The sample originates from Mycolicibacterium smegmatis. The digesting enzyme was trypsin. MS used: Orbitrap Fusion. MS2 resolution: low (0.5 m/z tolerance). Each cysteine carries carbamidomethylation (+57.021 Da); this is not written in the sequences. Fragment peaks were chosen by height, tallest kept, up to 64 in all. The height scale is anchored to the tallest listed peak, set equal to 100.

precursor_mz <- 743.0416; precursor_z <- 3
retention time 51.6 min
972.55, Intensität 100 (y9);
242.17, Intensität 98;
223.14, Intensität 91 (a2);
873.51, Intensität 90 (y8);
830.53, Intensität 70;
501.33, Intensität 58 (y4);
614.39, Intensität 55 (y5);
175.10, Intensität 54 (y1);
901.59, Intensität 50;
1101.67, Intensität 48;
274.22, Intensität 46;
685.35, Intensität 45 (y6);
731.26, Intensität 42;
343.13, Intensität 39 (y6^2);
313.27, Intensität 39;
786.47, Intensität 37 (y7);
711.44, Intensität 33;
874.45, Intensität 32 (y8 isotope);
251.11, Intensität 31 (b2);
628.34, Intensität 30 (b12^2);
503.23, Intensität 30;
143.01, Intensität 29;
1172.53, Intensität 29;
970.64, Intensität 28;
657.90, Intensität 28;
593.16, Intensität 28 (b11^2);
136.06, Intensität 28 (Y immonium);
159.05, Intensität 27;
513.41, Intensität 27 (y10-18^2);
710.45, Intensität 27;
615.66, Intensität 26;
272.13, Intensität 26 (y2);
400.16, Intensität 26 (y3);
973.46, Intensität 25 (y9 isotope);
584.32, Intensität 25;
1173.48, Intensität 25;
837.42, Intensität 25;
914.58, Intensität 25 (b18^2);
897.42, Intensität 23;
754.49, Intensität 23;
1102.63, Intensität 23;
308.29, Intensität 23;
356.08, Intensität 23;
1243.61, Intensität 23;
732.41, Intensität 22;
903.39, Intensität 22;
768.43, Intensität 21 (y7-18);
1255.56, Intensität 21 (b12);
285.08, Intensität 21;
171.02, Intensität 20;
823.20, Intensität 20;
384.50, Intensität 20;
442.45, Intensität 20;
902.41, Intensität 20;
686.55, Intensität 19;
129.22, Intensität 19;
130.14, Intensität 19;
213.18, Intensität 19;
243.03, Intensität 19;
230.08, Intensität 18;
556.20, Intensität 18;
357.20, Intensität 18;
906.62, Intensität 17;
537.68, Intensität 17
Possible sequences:
1. SYLDTHPGANQAVSTALTQPR - 99%
Elemental formula: C95H151N29O33; Calculated mass: 2226.1029 Da; Error: +0.0 ppm; Matched intensity: 42%; Cleavages seen: 11 of 20; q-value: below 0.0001; Neutral mass: 2226.103 Da